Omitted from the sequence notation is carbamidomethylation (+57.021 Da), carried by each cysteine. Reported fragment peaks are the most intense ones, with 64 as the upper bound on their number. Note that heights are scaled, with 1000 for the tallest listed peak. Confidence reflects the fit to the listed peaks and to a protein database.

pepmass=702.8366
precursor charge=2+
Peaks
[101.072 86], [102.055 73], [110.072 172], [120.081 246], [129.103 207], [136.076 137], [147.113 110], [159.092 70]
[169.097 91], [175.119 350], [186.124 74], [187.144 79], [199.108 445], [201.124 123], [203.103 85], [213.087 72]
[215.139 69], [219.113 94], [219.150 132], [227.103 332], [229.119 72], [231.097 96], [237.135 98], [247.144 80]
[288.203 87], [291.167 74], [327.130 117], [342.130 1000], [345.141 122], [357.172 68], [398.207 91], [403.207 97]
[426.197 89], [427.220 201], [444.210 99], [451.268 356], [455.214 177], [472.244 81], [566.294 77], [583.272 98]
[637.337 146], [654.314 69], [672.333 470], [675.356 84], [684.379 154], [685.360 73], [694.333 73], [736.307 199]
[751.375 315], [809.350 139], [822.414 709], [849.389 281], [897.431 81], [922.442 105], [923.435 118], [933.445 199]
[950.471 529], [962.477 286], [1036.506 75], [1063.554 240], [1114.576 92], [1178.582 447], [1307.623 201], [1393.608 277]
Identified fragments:
342.130: b3
822.414: y7
950.471: y8
1178.582: y10
199.108: a2
451.268: y3
175.119: y1
227.103: b2
751.375: y6
1063.554: y9
427.220: a4
1307.623: y11
933.445: y8-17
455.214: b4
637.337: y5
136.076: Imm-Y
201.124: DL-28 internal
583.272: b5
288.203: y2
101.072: Imm-Q
566.294: y4
694.333: parent-17^2+
102.055: Imm-E
229.119: DL internal
654.314: b6
Interpretation: PEDLQANADYIR [99%]
PTMs: none
Monoisotopic mass: 1403.6681 Da
Precursor mass error: -6.7 ppm
Intensity explained: 56%
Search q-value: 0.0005
Protein's organism: Sordaria macrospora
Precursor neutral mass: 1403.659 Da

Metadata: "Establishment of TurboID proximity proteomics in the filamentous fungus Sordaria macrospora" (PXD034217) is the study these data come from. Sample: Sordaria macrospora. Experimental condition: material: mycelium; medium: Sordaria Westergaard's medium with 50 nM biotin and 40 mg/L arginine; time: 4 days growth; treatment: biotin boost 10 µM, 30 min; extract: biotin affinity purification (Strep-Tactin). Proteins were subjected to digestion with trypsin. Mass spectrometer: Q Exactive HF. Multiply charged fragments may be listed at their singly charged m/z, since the data were charge-deconvoluted.